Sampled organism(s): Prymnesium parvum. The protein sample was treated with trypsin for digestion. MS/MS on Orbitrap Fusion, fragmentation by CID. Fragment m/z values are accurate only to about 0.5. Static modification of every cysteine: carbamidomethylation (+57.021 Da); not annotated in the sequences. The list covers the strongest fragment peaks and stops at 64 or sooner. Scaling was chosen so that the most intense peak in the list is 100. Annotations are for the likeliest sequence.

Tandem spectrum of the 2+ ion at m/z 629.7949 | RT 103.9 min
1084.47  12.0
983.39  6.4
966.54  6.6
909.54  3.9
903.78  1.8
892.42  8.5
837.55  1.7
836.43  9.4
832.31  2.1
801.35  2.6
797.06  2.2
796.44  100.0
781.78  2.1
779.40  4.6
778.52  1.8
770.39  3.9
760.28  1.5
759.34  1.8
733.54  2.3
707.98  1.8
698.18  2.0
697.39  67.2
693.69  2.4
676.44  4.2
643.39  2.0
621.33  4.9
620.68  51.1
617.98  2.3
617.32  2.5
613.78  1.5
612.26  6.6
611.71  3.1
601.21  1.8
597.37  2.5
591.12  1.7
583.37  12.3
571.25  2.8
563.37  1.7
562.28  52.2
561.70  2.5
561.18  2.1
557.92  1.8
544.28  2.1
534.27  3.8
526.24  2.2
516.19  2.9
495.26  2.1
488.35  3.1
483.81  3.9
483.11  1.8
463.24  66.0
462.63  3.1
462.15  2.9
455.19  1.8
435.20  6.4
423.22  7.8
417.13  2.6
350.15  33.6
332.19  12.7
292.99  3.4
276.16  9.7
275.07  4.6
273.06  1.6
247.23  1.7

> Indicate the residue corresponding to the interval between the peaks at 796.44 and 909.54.
A gap of 113.10 fits leucine or isoleucine (L/I), residue mass 113.08.

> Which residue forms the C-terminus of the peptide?
It is arginine (R).

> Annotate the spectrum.
275.07  b2-H2O
276.16  y2
332.19  b3-H2O
350.15  b3
423.22  y3
435.20  a4
463.24  b4
483.81  y8^2+
544.28  b5-H2O
562.28  b5
563.37  b5 13C
583.37  y4
620.68  p-H2O^2+
676.44  b6
697.39  y5
779.40  y6-NH3
796.44  y6
836.43  b7
837.55  b7 13C
892.42  y7-NH3
909.54  y7
966.54  y8
983.39  b8
1084.47  b9

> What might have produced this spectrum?
1. [Formyl]-YTGIVNCFTR - 0.90